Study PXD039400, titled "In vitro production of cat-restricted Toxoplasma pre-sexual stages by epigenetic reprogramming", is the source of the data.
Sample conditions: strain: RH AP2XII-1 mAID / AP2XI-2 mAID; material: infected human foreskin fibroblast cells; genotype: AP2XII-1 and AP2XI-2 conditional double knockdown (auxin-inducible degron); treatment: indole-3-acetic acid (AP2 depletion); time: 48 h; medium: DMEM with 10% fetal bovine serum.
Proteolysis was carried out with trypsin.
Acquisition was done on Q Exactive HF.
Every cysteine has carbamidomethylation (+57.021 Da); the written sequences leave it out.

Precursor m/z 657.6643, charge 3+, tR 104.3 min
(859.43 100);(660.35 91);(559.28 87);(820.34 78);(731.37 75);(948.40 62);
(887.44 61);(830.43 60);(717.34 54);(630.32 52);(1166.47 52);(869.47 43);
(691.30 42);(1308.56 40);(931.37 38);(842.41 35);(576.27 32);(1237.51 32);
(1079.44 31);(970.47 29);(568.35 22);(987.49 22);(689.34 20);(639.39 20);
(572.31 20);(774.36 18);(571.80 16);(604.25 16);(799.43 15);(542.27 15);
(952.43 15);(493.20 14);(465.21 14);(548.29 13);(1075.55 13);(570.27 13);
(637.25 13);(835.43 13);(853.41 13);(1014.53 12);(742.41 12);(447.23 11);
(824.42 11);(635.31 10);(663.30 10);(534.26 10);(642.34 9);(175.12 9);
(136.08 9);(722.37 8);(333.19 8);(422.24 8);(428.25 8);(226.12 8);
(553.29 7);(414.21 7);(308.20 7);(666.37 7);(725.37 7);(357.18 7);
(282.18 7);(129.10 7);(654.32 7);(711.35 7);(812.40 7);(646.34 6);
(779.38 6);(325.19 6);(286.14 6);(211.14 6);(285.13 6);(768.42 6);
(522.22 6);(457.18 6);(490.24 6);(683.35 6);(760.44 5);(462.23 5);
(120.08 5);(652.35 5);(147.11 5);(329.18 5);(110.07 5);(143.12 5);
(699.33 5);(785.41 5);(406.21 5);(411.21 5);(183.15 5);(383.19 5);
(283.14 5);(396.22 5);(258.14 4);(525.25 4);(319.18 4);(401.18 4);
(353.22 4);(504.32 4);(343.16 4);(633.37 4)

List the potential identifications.
#1 FHGDFLLGPQQTAPEASR | very strong, 99%

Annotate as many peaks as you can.
175.12 (y1), 333.19 (y3), 462.23 (y4), 559.28 (y5), 630.32 (y6), 731.37 (y7), 859.43 (y8), 987.49 (y9), 285.13 (b2), 457.18 (b4), 604.25 (b5), 717.34 (b6), 830.43 (b7), 887.44 (b8), 357.18 (y7-H2O++), 970.47 (y9-NH3), 534.26 (y10-NH3++), 699.33 (b6-H2O), 689.34 (a6), 283.14 (int GPQ), 110.07 (immonium H), 120.08 (immonium F)

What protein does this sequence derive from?
Uncharacterized protein (TGVEG_286230, V4ZEA4, Toxoplasma gondii), residues 685 to 702; number of other genes with the same peptide: 1.